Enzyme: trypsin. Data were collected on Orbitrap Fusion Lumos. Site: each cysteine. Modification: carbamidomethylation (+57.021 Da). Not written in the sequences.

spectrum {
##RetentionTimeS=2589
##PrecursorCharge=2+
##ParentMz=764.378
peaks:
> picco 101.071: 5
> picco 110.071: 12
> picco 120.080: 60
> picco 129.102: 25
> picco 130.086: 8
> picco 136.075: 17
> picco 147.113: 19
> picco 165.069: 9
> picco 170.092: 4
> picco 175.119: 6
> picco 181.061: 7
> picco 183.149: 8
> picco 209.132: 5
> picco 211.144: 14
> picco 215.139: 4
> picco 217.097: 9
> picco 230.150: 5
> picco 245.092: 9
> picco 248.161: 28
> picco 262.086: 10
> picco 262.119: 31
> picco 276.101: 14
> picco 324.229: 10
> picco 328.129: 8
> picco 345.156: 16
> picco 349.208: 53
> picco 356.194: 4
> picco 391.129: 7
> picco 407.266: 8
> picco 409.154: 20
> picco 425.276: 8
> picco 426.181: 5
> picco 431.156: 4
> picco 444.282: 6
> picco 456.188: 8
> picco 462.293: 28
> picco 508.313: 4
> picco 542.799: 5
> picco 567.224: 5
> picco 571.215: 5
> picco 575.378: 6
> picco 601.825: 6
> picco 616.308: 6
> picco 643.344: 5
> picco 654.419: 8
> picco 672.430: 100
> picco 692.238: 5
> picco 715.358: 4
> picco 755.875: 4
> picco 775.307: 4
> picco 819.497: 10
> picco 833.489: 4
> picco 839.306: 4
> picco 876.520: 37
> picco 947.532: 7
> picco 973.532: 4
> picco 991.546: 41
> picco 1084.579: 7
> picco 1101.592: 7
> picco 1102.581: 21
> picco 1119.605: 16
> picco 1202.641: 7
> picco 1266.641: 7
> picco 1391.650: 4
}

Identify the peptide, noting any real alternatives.
FNM[Oxidation]QDGFPLLTTK
Assignment confidence: 0.99

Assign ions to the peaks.
672.430 is y6, 120.080 is imm F, 349.208 is y3, 991.546 is y9, 876.520 is y8, 262.119 is b2, 248.161 is y2, 462.293 is y4, 129.102 is y1-H2O, 1102.581 is y10-NH3, 409.154 is b3, 147.113 is y1, 1119.605 is y10, 345.156 is b3-CH4SO, 211.144 is internal PL, 276.101 is internal M[Oxidation]Q, 324.229 is internal PLL, 262.086 is internal NM[Oxidation], 819.497 is y7, 245.092 is b2-NH3, 183.149 is internal PL-CO, 130.086 is y1-NH3, 654.419 is y6-H2O, 425.276 is internal PLLT, 1101.592 is y10-H2O, 391.129 is internal M[Oxidation]QD, 1266.641 is y11, 1202.641 is y11-CH4SO, 444.282 is y4-H2O, 575.378 is y5, 230.150 is y2-H2O, 692.238 is b6-NH3, 101.071 is imm Q, 215.139 is internal LT, 973.532 is y9-H2O, 839.306 is b7-NH3

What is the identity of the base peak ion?
The m/z 672.430 peak is y6, meaning the last 6 residues (PLLTTK), charge 1+.

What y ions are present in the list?
y1, y2, y3, y4, y5, y6, y7, y8, y9, y10 and y11.